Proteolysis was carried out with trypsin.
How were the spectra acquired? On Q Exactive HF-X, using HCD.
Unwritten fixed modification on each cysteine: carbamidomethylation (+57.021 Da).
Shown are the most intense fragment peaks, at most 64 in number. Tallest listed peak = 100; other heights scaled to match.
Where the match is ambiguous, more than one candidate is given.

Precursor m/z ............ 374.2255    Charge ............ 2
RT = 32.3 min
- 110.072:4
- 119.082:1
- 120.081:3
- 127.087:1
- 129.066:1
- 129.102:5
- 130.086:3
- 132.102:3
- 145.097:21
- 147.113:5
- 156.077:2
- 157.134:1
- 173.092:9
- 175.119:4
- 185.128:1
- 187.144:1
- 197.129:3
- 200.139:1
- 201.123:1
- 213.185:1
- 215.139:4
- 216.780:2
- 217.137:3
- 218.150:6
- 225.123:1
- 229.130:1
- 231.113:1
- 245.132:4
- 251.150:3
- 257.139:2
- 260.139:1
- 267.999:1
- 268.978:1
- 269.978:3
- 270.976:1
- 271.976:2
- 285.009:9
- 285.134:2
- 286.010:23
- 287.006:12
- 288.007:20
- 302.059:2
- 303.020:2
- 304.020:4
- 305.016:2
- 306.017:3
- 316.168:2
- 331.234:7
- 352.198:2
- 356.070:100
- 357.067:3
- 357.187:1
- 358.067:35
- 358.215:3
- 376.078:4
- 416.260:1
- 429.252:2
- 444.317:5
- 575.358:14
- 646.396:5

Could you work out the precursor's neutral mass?
746.436 Da. Working: subtract the proton mass 1.00728 from the m/z, then multiply by 2.

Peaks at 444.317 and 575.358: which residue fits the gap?
The match is methionine (M): gap 131.041, residue mass 131.040.

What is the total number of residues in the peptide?
Residues: 7.

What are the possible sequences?
1) TAMILAK, 0.99

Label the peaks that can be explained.
ion	m/z
y1-H2O+	129.102
y1-NH3+	130.086
a2+	145.097
y1+	147.113
b2+	173.092
y2-H2O+	200.139
y2-NH3+	201.123
y2+	218.150
int(AMI)	316.168
y3+	331.234
int(MIL)	358.215
int(AMIL)	429.252
y4+	444.317
y5+	575.358
y6+	646.396